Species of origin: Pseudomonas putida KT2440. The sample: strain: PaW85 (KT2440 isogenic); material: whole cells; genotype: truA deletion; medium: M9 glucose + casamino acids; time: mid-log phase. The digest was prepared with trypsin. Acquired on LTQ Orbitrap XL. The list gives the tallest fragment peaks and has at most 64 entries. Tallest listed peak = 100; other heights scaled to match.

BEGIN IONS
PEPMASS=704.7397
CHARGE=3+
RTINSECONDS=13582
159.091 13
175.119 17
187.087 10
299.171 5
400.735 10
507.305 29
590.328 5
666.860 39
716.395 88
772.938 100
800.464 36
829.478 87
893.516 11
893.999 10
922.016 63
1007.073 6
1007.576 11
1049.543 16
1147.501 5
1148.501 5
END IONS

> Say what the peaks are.
imm W 159.091
y1 175.119
int(LGQ) 299.171
y8^2+ 507.305
y11^2+ 666.860
y12^2+ 716.395
y13^2+ 772.938
y14^2+ 829.478
y15^2+ 893.516
y16^2+ 922.016
y18^2+ 1007.073
y18^2+ iso1 1007.576

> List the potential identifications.
VGLGQLIVFGDWISRPAKR
ID confidence: secure

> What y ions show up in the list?
y1, y8, y11, y12, y13, y14, y15, y16 and y18.

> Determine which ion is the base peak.
m/z 772.938, ion y13^2+, the last 13 residues (IVFGDWISRPAKR), charge 2+.